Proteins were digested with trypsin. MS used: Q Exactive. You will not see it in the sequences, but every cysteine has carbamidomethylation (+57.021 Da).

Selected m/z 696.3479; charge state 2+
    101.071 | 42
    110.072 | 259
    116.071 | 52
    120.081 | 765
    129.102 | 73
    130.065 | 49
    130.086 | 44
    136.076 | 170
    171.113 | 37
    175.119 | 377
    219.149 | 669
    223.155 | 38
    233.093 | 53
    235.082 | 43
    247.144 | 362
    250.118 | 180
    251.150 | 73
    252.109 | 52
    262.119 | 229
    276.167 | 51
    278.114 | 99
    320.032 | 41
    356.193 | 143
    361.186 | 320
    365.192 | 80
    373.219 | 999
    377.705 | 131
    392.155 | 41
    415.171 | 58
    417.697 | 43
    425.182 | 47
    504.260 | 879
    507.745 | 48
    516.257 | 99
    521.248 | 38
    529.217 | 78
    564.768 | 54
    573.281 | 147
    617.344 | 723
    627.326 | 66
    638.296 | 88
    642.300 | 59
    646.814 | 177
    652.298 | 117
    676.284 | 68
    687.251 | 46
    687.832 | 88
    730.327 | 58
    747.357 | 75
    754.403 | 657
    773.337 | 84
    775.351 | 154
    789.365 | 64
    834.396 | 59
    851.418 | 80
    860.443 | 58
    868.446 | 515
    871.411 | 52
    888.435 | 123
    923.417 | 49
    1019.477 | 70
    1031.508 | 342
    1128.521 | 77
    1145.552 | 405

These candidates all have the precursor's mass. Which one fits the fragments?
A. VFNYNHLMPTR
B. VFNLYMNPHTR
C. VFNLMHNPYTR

Answer: A

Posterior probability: 0.99
Peak identities:
imm H 110.072
imm F 120.081
imm Y 136.076
y1 175.119
a2 219.149
internal HL-28 223.155
b2 247.144
internal NY-28 250.118
internal HL 251.150
internal NH 252.109
internal FN 262.119
y2 276.167
internal NY 278.114
y3-17 356.193
b3 361.186
internal NHL 365.192
y3 373.219
y6^2 377.705
internal NYN 392.155
internal YNH 415.171
internal FNY 425.182
y4 504.260
y8-17^2 507.745
y8^2 516.257
internal NYNH 529.217
y9-17^2 564.768
y9^2 573.281
y5 617.344
b5 638.296
y10^2 646.814
prec-17^2 687.832
a6 747.357
y6 754.403
b6 775.351
y7-17 851.418
a7 860.443
y7 868.446
b7-17 871.411
b7 888.435
b8 1019.477
y8 1031.508
y9-17 1128.521
y9 1145.552